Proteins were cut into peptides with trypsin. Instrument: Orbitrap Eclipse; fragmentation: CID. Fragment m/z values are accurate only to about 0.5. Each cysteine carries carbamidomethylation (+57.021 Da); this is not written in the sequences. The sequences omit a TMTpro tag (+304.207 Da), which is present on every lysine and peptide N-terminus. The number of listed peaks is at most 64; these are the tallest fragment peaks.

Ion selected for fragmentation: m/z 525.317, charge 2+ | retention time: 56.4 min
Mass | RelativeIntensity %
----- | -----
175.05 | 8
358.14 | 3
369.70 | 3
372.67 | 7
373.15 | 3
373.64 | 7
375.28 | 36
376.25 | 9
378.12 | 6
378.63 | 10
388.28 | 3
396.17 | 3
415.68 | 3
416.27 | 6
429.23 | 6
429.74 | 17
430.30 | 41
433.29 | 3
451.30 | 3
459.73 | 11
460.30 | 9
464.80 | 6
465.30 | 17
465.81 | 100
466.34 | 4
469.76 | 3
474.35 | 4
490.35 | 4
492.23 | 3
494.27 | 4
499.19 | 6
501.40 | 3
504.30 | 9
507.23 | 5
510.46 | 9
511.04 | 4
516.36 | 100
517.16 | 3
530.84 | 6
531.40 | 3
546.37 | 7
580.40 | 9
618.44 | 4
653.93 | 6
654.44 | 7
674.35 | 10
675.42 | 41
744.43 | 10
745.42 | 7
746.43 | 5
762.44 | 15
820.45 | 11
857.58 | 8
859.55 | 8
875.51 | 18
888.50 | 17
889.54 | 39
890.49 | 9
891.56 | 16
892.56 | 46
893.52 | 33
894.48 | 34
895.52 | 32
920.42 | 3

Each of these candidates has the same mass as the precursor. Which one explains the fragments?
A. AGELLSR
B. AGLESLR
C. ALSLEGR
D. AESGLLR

(B)
Matched fragment ions of the b and y series: 7 for A, 9 for B, 5 for C and 5 for D.

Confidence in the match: 98%
Identified fragments:
- y1, 175.05
- y3-NH3, 358.14
- y3, 375.28
- b1, 376.25
- b2, 433.29
- y4, 504.30
- p-H2O^2, 516.36
- b3, 546.37
- y6, 674.35
- b4, 675.42
- b5-H2O, 744.43
- b5, 762.44
- b6-H2O, 857.58
- b6, 875.51